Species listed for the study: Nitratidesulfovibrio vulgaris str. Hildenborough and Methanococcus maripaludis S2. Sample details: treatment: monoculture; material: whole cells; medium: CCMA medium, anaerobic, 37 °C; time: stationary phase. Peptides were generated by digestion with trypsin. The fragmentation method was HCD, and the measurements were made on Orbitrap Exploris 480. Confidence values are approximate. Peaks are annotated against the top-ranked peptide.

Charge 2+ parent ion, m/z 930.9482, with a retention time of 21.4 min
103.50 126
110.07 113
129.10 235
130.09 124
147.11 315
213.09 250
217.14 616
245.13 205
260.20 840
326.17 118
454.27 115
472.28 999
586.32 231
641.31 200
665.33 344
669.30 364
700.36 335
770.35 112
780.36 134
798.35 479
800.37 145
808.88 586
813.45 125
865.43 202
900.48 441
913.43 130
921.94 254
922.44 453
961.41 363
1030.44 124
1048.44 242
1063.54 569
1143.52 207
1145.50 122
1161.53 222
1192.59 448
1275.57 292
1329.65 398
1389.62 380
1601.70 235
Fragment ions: {"147.11": "y1+ +K", "260.20": "y2+ +L", "472.28": "y4+ +PD", "586.32": "y5+ +N", "700.36": "y6+ +N", "813.45": "y7+ +I", "900.48": "y8+ +S", "1063.54": "y9+ +Y", "1192.59": "y10+ +E", "1329.65": "y11+ +H", "665.33": "y11++", "808.88": "y14++ +GTE", "865.43": "y15++ +I", "245.13": "b2+ +MI", "669.30": "b6+", "798.35": "b7+ +E", "961.41": "b8+ +Y", "1048.44": "b9+ +S", "1161.53": "b10+ +I", "1275.57": "b11+ +N", "1389.62": "b12+ +N", "1601.70": "b14+ +PD", "129.10": "y1-H2O+", "130.09": "y1-NH3+", "454.27": "y4-H2O+", "800.37": "y14-NH3++", "1030.44": "b9-H2O+", "1143.52": "b10-H2O+", "217.14": "a2+", "641.31": "a6+", "770.35": "a7+", "921.94": "precursor-H2O++", "922.44": "precursor-NH3++", "213.09": "int PD", "326.17": "int PDL", "110.07": "imm H"}
Best hit: MIGTEHEYSINNPDLK 99%
Modified residues: none | Formula: C80H125N21O28S | Backbone bonds with an ion: 12 of 15 | Source protein: Gamma-glutamyl:cysteine ligase YbdK (ATP-grasp superfamily) (MMP0437, Q6M035) | Species: Methanococcus maripaludis